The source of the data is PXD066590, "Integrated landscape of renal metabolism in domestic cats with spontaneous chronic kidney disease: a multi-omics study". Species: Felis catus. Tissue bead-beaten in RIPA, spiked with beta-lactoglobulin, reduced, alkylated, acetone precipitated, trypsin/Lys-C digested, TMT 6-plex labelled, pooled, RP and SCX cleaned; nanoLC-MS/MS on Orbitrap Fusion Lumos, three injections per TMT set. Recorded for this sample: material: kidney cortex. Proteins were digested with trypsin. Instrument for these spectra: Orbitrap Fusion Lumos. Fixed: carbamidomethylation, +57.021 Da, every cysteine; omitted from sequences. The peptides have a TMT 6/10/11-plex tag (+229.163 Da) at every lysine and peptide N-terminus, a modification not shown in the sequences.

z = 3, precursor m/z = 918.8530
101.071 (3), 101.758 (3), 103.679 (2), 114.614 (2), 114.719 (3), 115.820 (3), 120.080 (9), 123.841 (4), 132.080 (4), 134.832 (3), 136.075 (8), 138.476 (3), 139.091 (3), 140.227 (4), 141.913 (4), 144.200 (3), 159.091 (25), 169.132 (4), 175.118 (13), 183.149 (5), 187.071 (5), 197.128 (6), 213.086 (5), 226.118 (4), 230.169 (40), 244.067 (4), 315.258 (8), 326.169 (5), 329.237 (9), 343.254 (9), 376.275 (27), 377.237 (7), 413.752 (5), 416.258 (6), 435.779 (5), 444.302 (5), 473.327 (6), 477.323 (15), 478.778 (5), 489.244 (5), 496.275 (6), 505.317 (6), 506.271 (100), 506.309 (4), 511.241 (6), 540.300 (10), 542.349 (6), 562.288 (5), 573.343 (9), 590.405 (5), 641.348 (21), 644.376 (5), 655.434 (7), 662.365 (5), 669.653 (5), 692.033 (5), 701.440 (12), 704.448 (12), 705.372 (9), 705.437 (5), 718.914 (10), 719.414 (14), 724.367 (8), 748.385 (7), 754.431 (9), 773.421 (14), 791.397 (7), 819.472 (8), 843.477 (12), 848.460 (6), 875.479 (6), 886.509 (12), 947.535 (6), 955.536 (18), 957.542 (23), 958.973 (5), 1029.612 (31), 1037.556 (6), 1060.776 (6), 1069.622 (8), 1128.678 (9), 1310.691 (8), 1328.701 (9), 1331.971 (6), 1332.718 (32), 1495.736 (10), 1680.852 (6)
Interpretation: VVNLNGELGDSWIVPLDNLTK, probability 99%
Calculated mass: 2753.5369 Da; Matched intensity: 27%; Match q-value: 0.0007; Measured neutral mass: 2753.537 Da
Peaks accounted for: 376.275 [y1+], 477.323 [y2+], 590.405 [y3+], 704.448 [y4+], 819.472 [y5+], 1029.612 [y7+], 1128.678 [y8+], 329.237 [b1+], 542.349 [b3+], 655.434 [b4+], 955.536 [b7+], 506.309 [y7-H2O++], 326.169 [PLD internal], 159.091 [immonium W], 230.169 [intact tag]